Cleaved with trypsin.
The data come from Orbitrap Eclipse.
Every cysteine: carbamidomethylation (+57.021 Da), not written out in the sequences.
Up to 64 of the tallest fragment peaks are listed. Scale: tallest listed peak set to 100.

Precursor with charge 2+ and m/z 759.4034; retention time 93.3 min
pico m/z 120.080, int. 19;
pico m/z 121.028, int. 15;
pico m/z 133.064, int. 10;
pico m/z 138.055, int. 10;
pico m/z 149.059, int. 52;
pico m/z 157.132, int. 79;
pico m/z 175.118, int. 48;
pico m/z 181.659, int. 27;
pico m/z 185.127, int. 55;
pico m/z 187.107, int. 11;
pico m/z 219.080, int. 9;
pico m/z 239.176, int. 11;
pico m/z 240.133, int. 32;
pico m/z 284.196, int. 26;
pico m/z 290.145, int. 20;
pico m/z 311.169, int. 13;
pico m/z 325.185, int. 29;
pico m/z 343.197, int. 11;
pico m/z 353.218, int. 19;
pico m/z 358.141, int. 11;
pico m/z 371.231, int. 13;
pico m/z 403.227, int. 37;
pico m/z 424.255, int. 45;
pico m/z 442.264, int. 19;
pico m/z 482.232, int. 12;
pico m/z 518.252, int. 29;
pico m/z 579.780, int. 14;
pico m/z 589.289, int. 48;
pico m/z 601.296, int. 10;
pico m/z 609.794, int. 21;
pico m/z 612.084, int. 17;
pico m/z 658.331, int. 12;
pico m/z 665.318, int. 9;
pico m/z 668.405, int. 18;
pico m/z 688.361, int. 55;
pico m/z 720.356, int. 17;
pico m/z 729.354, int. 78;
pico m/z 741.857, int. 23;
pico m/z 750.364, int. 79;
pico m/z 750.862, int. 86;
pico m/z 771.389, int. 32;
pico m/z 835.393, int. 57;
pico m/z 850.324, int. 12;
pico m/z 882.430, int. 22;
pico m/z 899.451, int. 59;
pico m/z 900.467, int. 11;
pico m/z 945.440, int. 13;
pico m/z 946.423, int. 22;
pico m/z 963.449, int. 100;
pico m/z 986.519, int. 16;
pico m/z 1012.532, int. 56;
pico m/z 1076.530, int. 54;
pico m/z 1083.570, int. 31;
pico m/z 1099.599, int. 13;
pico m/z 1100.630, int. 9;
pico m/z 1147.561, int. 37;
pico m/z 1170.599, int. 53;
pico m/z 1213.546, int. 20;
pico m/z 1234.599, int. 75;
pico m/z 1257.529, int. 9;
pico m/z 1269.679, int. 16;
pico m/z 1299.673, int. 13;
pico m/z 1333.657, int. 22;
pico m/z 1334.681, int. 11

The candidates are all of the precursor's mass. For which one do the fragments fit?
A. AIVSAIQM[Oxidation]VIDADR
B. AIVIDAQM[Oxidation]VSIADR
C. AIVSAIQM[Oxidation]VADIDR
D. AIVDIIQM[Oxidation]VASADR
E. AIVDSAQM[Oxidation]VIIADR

It's C: AIVSAIQM[Oxidation]VADIDR. Totals of matched b and y ions: 15 for A, 6 for B, 17 for C, 6 for D and 6 for E.

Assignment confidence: high, 99%
Labelled peaks:
* 157.13 = a2
* 175.12 = y1
* 185.13 = b2
* 187.11 = VS internal
* 284.20 = b3
* 290.15 = y2
* 353.22 = b4-H2O
* 371.23 = b4
* 403.23 = y3
* 424.26 = b5-H2O
* 442.26 = b5
* 482.23 = y8^2+
* 518.25 = y4
* 589.29 = y5
* 658.33 = y12-H2O^2+
* 688.36 = y6
* 771.39 = y7-CH4SO
* 835.39 = y7
* 899.45 = y8-CH4SO
* 945.44 = y8-H2O
* 946.42 = y8-NH3
* 963.45 = y8
* 1012.53 = y9-CH4SO
* 1076.53 = y9
* 1083.57 = y10-CH4SO
* 1147.56 = y10
* 1170.60 = y11-CH4SO
* 1234.60 = y11
* 1269.68 = y12-CH4SO
* 1333.66 = y12